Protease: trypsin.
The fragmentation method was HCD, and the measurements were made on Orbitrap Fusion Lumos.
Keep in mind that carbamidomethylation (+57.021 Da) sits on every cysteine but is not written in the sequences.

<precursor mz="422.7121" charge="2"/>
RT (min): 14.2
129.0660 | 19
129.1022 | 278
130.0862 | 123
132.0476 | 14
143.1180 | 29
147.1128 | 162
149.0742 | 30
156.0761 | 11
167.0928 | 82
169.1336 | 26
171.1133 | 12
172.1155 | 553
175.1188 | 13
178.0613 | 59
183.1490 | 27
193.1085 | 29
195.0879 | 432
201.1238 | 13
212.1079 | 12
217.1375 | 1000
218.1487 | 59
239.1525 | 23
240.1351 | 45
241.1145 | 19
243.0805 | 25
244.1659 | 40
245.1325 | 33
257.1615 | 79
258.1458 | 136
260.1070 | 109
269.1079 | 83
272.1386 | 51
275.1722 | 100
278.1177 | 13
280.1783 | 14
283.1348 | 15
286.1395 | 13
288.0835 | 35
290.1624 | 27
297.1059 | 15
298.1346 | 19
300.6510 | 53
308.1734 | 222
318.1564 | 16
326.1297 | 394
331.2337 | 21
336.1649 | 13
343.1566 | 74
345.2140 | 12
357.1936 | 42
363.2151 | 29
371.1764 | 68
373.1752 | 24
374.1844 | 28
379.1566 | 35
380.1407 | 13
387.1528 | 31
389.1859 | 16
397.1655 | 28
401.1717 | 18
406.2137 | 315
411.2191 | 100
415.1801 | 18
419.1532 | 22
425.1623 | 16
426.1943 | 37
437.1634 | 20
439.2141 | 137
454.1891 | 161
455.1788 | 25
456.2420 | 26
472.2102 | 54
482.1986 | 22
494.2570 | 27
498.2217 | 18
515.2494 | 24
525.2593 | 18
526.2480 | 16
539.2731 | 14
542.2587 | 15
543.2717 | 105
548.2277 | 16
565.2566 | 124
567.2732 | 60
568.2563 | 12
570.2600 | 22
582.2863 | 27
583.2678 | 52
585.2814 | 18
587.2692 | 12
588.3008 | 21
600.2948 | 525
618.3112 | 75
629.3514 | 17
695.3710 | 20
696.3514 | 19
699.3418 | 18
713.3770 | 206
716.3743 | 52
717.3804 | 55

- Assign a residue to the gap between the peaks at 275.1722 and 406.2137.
  The distance between the peaks is 131.0415, which fits the residue mass of methionine (M), 131.0405.

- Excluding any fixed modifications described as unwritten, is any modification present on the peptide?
  No modifications to list.

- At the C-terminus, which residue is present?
  Residue: lysine (K).

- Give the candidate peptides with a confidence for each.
  MIGHMQK
ID confidence: 0.99

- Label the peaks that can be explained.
  217.1375 = a2, 600.2948 = y5, 195.0879 = int(GH), 326.1297 = int(GHM), 406.2137 = y3, 129.1022 = y1-18, 308.1734 = int(IGH), 713.3770 = y6, 147.1128 = y1, 454.1891 = int(GHMQ), 439.2141 = b4, 258.1458 = y2-17, 130.0862 = y1-17, 260.1070 = int(MQ), 543.2717 = y4, 411.2191 = a4, 275.1722 = y2, 269.1079 = int(HM), 167.0928 = int(GH-28), 257.1615 = y2-18, 300.6510 = y5^2, 583.2678 = y5-17, 272.1386 = y4^2, 357.1936 = y6^2, 245.1325 = b2, 143.1180 = int(IG-28), 397.1655 = int(HMQ), 570.2600 = b5, 241.1145 = int(HM-28), 696.3514 = y6-17, 525.2593 = y4-18, 526.2480 = y4-17, 389.1859 = y3-17, 542.2587 = a5, 171.1133 = int(IG)

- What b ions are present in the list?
  b2, b4 and b5.

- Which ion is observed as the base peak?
  Identity of m/z 217.1375: a2 - the first 2 residues (MI), charge 1+, minus CO.

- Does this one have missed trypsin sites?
  None present.

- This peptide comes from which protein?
  Alanine--glyoxylate aminotransferase (Agxt, O35423), residues 67 to 73.